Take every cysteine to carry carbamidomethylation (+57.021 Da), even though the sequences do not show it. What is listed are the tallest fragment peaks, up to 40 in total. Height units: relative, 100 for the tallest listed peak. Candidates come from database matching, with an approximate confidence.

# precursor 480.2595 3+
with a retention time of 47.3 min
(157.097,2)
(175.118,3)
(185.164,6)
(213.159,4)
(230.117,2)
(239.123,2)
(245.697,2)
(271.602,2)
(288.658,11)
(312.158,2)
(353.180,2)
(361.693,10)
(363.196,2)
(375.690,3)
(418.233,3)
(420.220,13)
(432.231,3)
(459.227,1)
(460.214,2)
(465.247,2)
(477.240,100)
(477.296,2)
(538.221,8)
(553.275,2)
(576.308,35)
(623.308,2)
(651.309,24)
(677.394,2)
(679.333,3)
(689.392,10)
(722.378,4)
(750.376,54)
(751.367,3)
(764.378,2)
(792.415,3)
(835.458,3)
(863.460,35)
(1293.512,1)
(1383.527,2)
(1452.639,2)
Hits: {"ADVHDIVLVGGSTR": "99%"}
Modifications: none; Formula: C61H103N19O21; Precursor mass error: -0.6 ppm; Share of listed intensity explained: 88%; Bonds covered: 8 of 13; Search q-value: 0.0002; Protein: Ribosome-associated molecular chaperone sks2 (sks2, Q10284); Protein positions: 331-344; Protein's organism: Schizosaccharomyces pombe; Measured neutral mass: 1437.757 Da; Stretches of unproven order: A1-D5, S12-T13
Peak labels: 175.118: y1, 363.196: y3, 420.220: y4, 477.240: y5, 239.123: y5^2+, 576.308: y6, 288.658: y6^2+, 689.392: y7, 538.221: b5, 651.309: b6, 750.376: b7, 375.690: b7^2+, 863.460: b8, 432.231: b8^2+, 459.227: y5-H2O, 460.214: y5-NH3, 230.117: y5-H2O^2+, 722.378: a7, 157.097: internal VG, 185.164: internal IV-CO, 213.159: internal IV, 465.247: internal VHDI

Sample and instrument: The sample derives from Schizosaccharomyces pombe. The study asks which proteins associate with the essential fission yeast G-patch protein Cwf28, to place it within the spliceosome. Native Cwf28-containing complexes were isolated by tandem affinity purification from a TAP-tagged strain and identified by LC-MS/MS. Two biological replicates were each measured in technical duplicate, with no control pulldown. Experimental condition: strain: h- cwf28-TAP::KanMX4; genotype: Cwf28 C-terminally TAP-tagged; material: tandem affinity purification eluate from cells; treatment: bait: Cwf28-TAP; medium: YE + 5S, 32 °C; extract: tandem affinity purification, tryptic digest. The peptides come from proteins digested with trypsin. Spectra from LTQ Orbitrap Elite, fragmentation method HCD.